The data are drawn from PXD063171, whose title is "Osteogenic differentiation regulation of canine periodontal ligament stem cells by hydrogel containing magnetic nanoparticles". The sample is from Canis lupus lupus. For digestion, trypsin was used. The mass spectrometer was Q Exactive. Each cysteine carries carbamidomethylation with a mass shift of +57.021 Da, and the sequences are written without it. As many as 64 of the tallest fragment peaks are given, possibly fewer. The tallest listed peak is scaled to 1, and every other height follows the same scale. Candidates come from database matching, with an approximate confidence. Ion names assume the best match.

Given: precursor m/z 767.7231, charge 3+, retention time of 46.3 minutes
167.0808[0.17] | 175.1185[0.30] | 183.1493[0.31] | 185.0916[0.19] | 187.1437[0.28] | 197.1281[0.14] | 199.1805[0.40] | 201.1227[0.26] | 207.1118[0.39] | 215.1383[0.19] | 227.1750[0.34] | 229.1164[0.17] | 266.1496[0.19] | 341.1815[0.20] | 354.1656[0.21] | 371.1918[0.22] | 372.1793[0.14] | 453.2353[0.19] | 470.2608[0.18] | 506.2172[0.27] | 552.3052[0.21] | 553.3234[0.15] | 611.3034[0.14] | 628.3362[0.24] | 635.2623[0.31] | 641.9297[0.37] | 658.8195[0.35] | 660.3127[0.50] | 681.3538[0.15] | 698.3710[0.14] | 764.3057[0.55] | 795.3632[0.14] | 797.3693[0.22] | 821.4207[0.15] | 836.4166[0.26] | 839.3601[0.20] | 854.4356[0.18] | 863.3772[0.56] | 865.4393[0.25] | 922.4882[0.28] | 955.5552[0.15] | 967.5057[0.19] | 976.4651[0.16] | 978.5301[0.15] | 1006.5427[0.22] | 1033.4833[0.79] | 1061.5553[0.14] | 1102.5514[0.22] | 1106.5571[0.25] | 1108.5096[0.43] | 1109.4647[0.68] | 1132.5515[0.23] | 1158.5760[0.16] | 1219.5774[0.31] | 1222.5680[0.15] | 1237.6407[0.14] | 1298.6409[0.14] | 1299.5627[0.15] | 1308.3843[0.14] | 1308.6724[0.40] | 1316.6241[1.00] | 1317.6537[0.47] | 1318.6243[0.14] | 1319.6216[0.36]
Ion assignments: y1 +R = 175.1185; y4 +SED = 506.2172; y5 +E = 635.2623; y6 +E = 764.3057; y7 +V = 863.3772; y8 +L = 976.4651; y9 +G = 1033.4833; y10 +V = 1132.5515; y11 +S = 1219.5774; y12 +P = 1316.6241; y12(2+) = 658.8195; b3 +QLE = 371.1918; b4 +V = 470.2608; b6 +VE = 698.3710; b3-NH3 = 354.1656; b4-NH3 = 453.2353; b5-NH3 = 552.3052; b9-H2O = 967.5057; b13-NH3 = 1308.6724; int. PS-H2O = 167.0808; int. PS = 185.0916; int. SI = 201.1227; int. EV = 229.1164; int. PSVG = 341.1815
Proposed peptides:
#1 QLEVVESSIPSVGLVEESEDR (99%)
Mods: none; Molecular formula: C97H161N25O39; Monoisotopic mass: 2300.1384 Da; Share of listed intensity explained: 44%; Cleavages seen: 13 of 20; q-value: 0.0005; Order not shown by the fragments: Q1-E3, V5-E6, S7-I9, S18-D20